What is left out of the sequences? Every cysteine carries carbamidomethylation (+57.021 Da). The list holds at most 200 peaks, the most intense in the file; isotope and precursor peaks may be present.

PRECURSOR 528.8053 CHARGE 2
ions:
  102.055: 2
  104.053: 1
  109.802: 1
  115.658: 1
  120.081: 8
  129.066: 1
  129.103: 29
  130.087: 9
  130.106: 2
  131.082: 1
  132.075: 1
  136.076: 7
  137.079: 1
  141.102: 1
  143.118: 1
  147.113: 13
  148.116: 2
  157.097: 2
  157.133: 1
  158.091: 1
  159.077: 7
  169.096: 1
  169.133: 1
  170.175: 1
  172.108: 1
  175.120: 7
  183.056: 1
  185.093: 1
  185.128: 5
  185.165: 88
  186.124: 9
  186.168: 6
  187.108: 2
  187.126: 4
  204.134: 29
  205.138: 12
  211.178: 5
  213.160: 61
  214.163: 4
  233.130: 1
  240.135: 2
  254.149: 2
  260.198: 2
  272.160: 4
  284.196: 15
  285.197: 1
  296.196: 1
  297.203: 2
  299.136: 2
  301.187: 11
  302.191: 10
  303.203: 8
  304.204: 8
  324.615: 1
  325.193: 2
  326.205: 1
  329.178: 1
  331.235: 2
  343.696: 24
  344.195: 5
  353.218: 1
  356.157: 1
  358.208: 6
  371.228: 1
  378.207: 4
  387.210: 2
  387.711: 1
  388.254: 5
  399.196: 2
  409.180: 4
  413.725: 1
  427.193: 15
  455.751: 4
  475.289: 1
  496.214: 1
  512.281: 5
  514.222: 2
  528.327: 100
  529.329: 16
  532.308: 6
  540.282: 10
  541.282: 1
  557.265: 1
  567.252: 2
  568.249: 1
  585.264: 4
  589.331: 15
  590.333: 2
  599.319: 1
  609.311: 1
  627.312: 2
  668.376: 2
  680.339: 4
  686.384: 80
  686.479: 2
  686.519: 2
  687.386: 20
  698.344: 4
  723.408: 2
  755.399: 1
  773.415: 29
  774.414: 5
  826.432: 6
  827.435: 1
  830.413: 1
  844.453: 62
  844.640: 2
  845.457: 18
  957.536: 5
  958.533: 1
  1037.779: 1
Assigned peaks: [(147.113, "y(1) +K"), (260.198, "y(2) +I"), (331.235, "y(3) +A"), (388.254, "y(4) +G"), (475.289, "y(5) +S"), (532.308, "y(6) +G"), (589.331, "y(7) +G"), (686.384, "y(8) +P"), (343.696, "y(8)++"), (773.415, "y(9) +S"), (387.210, "y(9)++"), (844.453, "y(10) +A"), (957.536, "y(11) +L"), (213.160, "b(2) +VL"), (284.196, "b(3) +A"), (371.228, "b(4) +S"), (129.103, "y(1)-H2O"), (130.087, "y(1)-NH3"), (668.376, "y(8)-H2O"), (755.399, "y(9)-H2O"), (378.207, "y(9)-H2O++"), (413.725, "y(10)-H2O++"), (353.218, "b(4)-H2O"), (185.165, "a(2)"), (129.066, "int GA"), (131.082, "int AS-CO"), (157.097, "int SP-CO"), (157.133, "int LA-CO"), (159.077, "int AS"), (185.093, "int SP"), (185.128, "int LA"), (254.149, "int LAS-H2O"), (272.160, "int LAS"), (299.136, "int SPGG"), (356.157, "int PGGSG"), (427.193, "int PGGSGA"), (130.106, "y(1)-H2O iso1"), (148.116, "y(1) iso1"), (186.168, "a(2) iso1"), (214.163, "b(2) iso1"), (285.197, "b(3) iso1"), (344.195, "y(8)++ iso1"), (387.711, "y(9)++ iso1"), (590.333, "y(7) iso1"), (687.386, "y(8) iso1"), (774.414, "y(9) iso1"), (845.457, "y(10) iso1"), (958.533, "y(11) iso1")]
Candidate: VLASPGGSGAIK
Estimated confidence: very strong, 99%
Not ruled out: -
Mods: none | Backbone bonds with an ion: 11 of 11 | Protein's organism: Clostridioides difficile | Precursor neutral mass: 1055.596 Da | Order taken from the database: none

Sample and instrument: The analysed material came from Clostridioides difficile 630. Conditions of this sample: strain: 630; material: spores; extract: total spore proteins, urea 8 M. Digestion: trypsin. Run on Q Exactive HF, fragmented with HCD.